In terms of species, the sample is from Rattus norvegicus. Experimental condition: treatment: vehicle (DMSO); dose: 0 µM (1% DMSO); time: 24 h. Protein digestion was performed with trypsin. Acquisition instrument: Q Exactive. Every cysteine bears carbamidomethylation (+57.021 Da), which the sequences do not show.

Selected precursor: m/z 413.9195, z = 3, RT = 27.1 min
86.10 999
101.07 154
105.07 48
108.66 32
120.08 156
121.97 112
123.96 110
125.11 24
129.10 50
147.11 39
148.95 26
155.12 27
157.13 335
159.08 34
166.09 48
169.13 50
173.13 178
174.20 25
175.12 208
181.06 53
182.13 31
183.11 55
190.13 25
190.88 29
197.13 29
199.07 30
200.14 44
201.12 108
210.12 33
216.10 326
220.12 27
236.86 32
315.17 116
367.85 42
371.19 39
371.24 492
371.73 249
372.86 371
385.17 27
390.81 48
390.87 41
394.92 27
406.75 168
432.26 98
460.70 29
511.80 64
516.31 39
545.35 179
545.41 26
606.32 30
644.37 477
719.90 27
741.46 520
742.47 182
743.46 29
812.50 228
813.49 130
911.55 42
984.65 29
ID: LSQVAPVLKER
How sure: 0.99
PTMs: none
Chemical formula: C55H98N16O16
Calculated monoisotopic mass: 1238.7347 Da
Source protein: Cysteine sulfinic acid decarboxylase (Csad, Q64611)
Residues: 434-444
Peak annotations: imm L/I = 86.10, y6 = 741.46, y6++ = 371.24, int(SQ) = 216.10, y7 = 812.50, y1 = 175.12, y4 = 545.35, a2 = 173.13, y7++ = 406.75, imm Q = 101.07, int(SQV) = 315.17, b2 = 201.12, y3 = 432.26, y9-NH3++ = 511.80, b2-H2O = 183.11, int(PV-CO) = 169.13, y8 = 911.55, int(PV) = 197.13